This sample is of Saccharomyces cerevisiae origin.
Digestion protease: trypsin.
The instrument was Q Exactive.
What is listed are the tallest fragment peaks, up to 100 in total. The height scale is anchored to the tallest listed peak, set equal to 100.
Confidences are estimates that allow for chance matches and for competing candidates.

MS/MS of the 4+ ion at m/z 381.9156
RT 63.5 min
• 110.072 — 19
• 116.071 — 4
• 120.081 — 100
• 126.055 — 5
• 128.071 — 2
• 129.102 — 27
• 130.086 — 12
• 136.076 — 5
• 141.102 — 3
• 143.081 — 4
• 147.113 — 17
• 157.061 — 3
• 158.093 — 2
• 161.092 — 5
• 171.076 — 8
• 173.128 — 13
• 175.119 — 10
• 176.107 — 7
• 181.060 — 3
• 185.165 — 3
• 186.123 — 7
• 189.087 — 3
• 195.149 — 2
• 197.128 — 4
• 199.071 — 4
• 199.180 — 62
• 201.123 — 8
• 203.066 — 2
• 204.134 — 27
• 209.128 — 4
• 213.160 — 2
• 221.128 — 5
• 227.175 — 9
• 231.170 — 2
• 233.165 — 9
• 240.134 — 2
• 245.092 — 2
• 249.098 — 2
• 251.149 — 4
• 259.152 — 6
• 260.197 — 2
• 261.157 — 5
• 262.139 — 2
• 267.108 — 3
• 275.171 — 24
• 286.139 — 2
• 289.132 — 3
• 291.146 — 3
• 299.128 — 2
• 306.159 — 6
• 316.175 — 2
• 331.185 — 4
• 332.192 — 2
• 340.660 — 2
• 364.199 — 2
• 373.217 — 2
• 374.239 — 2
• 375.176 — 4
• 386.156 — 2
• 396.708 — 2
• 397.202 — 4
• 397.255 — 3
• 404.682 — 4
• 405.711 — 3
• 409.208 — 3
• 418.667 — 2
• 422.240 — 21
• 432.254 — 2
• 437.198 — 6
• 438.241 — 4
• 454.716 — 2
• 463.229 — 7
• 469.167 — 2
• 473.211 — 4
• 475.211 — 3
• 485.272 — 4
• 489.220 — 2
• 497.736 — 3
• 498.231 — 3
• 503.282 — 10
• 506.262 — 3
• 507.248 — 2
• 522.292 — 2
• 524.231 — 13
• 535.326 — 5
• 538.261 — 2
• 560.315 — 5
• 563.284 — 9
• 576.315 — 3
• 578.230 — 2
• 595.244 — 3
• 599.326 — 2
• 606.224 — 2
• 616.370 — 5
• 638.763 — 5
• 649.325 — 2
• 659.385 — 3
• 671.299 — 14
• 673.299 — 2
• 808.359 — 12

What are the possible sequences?
- FTSDEHHFSMMR (0.99)

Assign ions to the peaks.
120.081: F immonium, 110.072: H immonium, 671.299: y5, 524.231: y4, 808.359: y6, 175.119: y1, 306.159: y2, 437.198: y3, 638.763: y10(2+), 221.128: a2, 404.682: y6(2+), 473.211: y7(2+), 595.244: y9(2+), 289.132: y2-17, 418.667: b7-18(2+), 469.167: int(SDEH), 158.093: y1-17

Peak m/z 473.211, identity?
m/z 473.211 corresponds to y7(2+), i.e. the last 7 residues (HHFSMMR), charge 2+.

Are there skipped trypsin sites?
None were missed.

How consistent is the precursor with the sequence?
Theory gives m/z 381.9144; the error is then +3.1 ppm.

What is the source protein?
CDP-diacylglycerol--serine O-phosphatidyltransferase (CHO1, P08456), residues 67 to 78.